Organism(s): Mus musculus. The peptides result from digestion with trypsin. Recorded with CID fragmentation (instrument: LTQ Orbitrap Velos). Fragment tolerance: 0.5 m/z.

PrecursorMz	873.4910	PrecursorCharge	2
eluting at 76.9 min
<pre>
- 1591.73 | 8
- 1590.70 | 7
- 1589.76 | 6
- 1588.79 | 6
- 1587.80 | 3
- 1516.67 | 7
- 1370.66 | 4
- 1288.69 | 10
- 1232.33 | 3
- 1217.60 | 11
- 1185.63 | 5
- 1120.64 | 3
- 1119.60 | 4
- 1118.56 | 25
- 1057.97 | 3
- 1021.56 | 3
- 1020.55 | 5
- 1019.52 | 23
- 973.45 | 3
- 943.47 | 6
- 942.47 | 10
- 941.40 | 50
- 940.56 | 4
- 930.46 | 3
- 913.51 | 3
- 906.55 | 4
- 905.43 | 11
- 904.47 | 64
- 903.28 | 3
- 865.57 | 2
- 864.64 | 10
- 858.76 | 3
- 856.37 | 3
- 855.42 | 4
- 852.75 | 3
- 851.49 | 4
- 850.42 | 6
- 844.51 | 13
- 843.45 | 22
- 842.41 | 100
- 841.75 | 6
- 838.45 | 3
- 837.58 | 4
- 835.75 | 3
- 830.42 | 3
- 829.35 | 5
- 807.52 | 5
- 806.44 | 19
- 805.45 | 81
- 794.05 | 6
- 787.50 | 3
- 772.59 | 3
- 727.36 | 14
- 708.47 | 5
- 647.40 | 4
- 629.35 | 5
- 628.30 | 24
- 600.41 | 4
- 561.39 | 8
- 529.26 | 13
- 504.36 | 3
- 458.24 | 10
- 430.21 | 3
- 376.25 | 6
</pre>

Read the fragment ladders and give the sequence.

A neutral mass of 1744.967 Da follows from the precursor at m/z 873.4910 with charge 2+.

y ladder, starting at 19.018 for water plus a proton, read from the C-terminus:
y1 376.25: +357.23 = K(+229.16)
y ion 504.36: +128.11 = possibly Q, or A + G
y ion 561.39: +57.03 = G
y ion 708.47: +147.08 = F
y ion 805.45: +96.98 = P
y ion 904.47: +99.02 = V
y ion 1019.52: +115.05 = D
y ion 1118.56: +99.04 = V
y ion 1217.60: +99.04 = V
y ion 1288.69: +71.09 = A
Subtract the last y ion from the whole peptide (MH+): 457.28 = C(+125.05) with the terminal +229.16

b-ion ladder, read starting at the N-terminus, from a single proton (1.007):
b1 458.24: +457.23 = C(+125.05) with the terminal +229.16
b2 529.26: +71.02 = A
b3 628.30: +99.04 = V
b4 727.36: +99.06 = V
b5 842.41: +115.05 = D
b6 941.40: +98.99 = V
b8 1185.63: +244.23 = possibly D + E, or F + P, or L/I + M, or M(+15.99) + P
b ion 1370.66: +185.03 = possibly A + N, or G + Q
Interval from the last b ion to the full peptide (MH+ less H2O): 357.30 = K(+229.16)

The steps fix (tmt)-C(nem)AVVDVPFG[128.11]K(tmt), where a mass stands for residues that they leave open.

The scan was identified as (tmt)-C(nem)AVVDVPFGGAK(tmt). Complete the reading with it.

128.11: GA, 128.059 by calculation
Its calculated mass is 1744.959 Da, and the precursor gives 1744.967.

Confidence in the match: 99%
Explained peaks: 376.25 [y1]; 458.24 [b1]; 504.36 [y3]; 529.26 [b2]; 561.39 [y4]; 628.30 [b3]; 629.35 [b3 iso1]; 708.47 [y5]; 727.36 [b4]; 787.50 [y6-18]; 805.45 [y6]; 806.44 [y6 iso1]; 842.41 [b5]; 843.45 [b5 iso1]; 864.64 [precursor-18^2]; 904.47 [y7]; 905.43 [y7 iso1]; 913.51 [a6]; 941.40 [b6]; 942.47 [b6 iso1]; 1019.52 [y8]; 1118.56 [y9]; 1119.60 [y9 iso1]; 1185.63 [b8]; 1217.60 [y10]; 1288.69 [y11]; 1370.66 [b11]